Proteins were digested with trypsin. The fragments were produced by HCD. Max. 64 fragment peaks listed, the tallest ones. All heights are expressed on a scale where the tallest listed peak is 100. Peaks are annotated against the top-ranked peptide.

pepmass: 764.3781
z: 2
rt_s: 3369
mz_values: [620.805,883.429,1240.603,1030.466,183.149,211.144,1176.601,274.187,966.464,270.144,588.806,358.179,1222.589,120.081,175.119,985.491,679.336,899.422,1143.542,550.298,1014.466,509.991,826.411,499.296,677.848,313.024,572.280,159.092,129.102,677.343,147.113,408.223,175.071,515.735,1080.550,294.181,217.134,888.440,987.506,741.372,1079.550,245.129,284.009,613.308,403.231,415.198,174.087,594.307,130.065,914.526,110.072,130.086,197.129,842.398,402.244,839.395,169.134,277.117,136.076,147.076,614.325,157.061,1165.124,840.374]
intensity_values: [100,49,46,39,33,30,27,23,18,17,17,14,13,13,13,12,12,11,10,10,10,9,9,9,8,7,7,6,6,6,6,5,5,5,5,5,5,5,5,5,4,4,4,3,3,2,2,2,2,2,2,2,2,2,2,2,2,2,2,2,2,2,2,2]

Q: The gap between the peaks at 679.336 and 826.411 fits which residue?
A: The gap is 147.075, which matches phenylalanine (F), residue mass 147.068.

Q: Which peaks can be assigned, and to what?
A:
- 120.081: immonium F
- 147.076: a2
- 157.061: b2-H2O
- 175.071: b2
- 175.119: y1
- 183.149: int(IP-CO)
- 211.144: int(IP)
- 270.144: b3-H2O
- 274.187: y2
- 277.117: int(FE)
- 358.179: int(PLM[Oxidation])
- 403.231: y3
- 415.198: int(PLM[Oxidation]G)
- 515.735: y8++
- 550.298: y4
- 572.280: y9++
- 588.806: y10-CH4SO++
- 620.805: y10++
- 677.343: y11++
- 677.848: y11++ M+1
- 679.336: y5
- 826.411: y6
- 883.429: y7
- 966.464: y8-CH4SO
- 1030.466: y8
- 1079.550: y9-CH4SO
- 1080.550: y9-CH4SO M+1
- 1143.542: y9
- 1176.601: y10-CH4SO
- 1222.589: y10-H2O
- 1240.603: y10

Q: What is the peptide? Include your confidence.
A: SSIPLM[Oxidation]GFEFEVR
Confidence in the match: 99%

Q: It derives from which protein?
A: WD repeat and FYVE domain-containing protein 2 (WDFY2, Q96P53), residues 330 to 342.

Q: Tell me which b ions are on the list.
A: b2.

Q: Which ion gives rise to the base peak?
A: Ion y10++ is the peak at m/z 620.805: the last 10 residues (PLMGFEFEVR), charge 2+.

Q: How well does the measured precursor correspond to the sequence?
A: Theory gives m/z 764.3792; the error is then -1.5 ppm.